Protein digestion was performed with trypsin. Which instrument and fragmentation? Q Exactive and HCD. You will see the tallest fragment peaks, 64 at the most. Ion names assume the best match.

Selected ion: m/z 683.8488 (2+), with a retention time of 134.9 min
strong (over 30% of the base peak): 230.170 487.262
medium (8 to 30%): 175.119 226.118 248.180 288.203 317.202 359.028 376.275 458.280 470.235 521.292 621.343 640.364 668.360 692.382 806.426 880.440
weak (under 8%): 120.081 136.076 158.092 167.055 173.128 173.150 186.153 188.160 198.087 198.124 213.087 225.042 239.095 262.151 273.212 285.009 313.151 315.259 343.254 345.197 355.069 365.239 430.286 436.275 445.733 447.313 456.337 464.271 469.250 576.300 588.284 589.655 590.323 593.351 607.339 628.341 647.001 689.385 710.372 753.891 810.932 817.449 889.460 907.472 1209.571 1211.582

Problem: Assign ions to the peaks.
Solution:
  175.119 y1
  262.151 y2
  487.262 y4
  317.202 b1
  464.271 b2
  521.292 b3
  668.360 b4
  880.440 b6
  158.092 y1-NH3
  469.250 y4-H2O
  470.235 y4-NH3
  436.275 a2
  640.364 a4
  198.124 internal PQ-CO
  213.087 internal PD
  226.118 internal PQ
  313.151 internal PQS
  120.081 imm F
  230.170 tag ion

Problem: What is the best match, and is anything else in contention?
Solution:
* [TMT6plex]-SFGFPDPQSR (prob. 0.99)